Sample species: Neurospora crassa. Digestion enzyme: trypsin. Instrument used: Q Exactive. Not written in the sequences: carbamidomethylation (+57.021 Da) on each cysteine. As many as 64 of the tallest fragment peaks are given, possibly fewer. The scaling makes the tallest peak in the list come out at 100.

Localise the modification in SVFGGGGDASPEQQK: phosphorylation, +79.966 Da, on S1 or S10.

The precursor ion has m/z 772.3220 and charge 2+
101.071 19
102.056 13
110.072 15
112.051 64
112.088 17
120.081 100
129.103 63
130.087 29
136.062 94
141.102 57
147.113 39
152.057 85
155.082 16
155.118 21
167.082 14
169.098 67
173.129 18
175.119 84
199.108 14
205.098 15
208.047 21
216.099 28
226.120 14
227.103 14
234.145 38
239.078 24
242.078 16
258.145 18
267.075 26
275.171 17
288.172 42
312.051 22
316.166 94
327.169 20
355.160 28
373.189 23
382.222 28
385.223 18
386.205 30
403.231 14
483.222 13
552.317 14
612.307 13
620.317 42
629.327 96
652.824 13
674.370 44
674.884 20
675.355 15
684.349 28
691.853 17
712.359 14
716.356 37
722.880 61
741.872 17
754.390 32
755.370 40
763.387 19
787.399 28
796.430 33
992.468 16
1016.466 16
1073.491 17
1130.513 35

S1 is the site: S(+79.97)VFGGGGDASPEQQK. ion(s): y6 at 716.356, y7 at 787.399 and y12 at 1130.513 | fits: S1 | does not fit: S10.

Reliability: 0.99
Fragment assignments:
immonium Q: 101.071
immonium E: 102.056
immonium F: 120.081
y1-H2O: 129.103
y1-NH3: 130.087
y1: 147.113
b2-H3PO4: 169.098
a2: 239.078
y2-NH3: 258.145
b2: 267.075
y2: 275.171
b3-H3PO4: 316.166
int(PEQ): 355.160
b4-H3PO4: 373.189
y3-H2O: 385.223
y3-NH3: 386.205
y3: 403.231
int(PEQQ): 483.222
y5-NH3: 612.307
y5: 629.327
y6: 716.356
y7: 787.399
y10: 1016.466
y11: 1073.491
y12: 1130.513